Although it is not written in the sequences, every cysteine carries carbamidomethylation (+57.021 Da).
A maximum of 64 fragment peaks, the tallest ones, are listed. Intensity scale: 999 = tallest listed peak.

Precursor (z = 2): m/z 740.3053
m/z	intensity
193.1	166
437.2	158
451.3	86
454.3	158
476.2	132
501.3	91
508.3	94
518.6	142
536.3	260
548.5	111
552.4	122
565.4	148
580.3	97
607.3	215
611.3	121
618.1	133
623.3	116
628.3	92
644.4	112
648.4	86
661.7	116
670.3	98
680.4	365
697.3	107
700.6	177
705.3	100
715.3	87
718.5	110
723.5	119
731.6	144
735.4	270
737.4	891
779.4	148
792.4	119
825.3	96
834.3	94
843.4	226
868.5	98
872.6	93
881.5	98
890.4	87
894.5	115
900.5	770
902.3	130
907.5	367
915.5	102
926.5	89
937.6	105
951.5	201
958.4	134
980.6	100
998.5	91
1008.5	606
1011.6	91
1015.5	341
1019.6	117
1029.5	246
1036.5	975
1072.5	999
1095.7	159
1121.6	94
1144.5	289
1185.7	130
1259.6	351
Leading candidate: GYDDEYGGFGSGGAK 99%
Chemical formula: C64H86N16O25
Monoisotopic mass: 1478.5950 Da
Error: +0.7 ppm
Bonds covered: 8 of 14
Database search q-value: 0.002
Neutral mass: 1478.596 Da
Labelled peaks: 193.1 is a2 | 451.3 is b4 | 476.2 is y6 | 580.3 is b5 | 623.3 is y7 | 680.4 is y8 | 715.3 is a6 | 731.6 is precursor-H2O++ | 737.4 is y9 | 900.5 is y10 | 1029.5 is y11 | 1144.5 is y12 | 1259.6 is y13

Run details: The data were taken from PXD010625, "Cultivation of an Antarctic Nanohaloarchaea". Sample details: run type: fraction series; organism: Candidatus Nanohaloarchaeum antarcticus with Halorubrum lacusprofundi (enrichment co-culture); material: cells (whole cell protein extract); extract: SDS-PAGE gel slice, in-gel trypsin digest; fraction: gel slice 95-175 kDa. Proteolysis: trypsin. The mass spectrometer was Orbitrap Fusion Lumos. Fragment m/z values are accurate only to about 0.5.